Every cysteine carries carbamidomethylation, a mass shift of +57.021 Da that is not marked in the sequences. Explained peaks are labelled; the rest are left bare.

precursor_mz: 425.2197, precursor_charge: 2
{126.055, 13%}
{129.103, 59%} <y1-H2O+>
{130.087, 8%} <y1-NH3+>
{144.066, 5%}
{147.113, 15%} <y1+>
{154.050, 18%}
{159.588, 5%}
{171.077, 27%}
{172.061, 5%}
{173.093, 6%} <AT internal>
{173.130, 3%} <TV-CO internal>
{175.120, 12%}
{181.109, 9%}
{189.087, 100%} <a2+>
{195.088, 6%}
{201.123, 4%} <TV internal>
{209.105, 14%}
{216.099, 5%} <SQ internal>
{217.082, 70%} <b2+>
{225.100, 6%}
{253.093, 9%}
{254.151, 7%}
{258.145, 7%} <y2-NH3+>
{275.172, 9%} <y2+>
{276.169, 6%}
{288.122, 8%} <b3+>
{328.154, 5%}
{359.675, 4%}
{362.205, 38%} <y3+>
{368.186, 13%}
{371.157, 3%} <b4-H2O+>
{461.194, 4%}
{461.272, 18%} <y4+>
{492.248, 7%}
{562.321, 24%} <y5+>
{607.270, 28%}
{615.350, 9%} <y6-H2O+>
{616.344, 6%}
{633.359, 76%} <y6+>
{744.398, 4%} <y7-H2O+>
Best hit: SEATVSQK
Confidence: confident
Formula: C34H60N10O15
Theoretical neutral mass: 848.4240 Da
Mass error: +1.0 ppm
Backbone bonds with an ion: 6 of 7
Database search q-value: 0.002
From protein: Vitellogenin domain-containing protein (apobb.1, A0A8C4GX89)
Location: 2728-2735
Precursor neutral mass: 848.425 Da

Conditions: The sample under study is from Dicentrarchus labrax. Sample details: material: blood serum. Cleaved with trypsin. The mass spectrometer was Orbitrap Exploris 480.